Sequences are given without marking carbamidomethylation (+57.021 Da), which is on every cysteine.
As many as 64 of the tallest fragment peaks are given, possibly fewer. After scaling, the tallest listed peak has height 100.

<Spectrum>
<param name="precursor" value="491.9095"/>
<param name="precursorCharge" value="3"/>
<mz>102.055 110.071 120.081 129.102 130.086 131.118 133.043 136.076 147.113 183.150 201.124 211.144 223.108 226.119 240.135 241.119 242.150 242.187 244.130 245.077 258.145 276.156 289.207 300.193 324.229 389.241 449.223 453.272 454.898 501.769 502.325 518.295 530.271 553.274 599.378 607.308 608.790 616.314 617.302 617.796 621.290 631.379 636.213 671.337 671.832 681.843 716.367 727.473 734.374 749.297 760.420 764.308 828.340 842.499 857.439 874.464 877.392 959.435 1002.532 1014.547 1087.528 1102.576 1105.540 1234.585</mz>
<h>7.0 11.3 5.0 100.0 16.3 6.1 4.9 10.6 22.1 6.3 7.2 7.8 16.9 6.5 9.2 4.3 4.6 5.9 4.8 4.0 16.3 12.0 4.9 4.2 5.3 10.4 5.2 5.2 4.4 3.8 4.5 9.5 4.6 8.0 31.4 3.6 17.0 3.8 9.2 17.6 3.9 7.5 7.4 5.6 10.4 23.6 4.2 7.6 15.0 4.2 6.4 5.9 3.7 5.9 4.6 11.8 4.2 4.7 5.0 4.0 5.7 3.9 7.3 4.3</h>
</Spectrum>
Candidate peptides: unidentified
Observed mass: 1472.707 Da

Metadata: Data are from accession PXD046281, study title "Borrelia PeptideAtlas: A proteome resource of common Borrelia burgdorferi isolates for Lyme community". The origin of the sample is Borreliella burgdorferi. Sample conditions: run type: fraction series; strain: B31-5A4; extract: total proteome, high pH reversed-phase fractionation; fraction: fraction 11.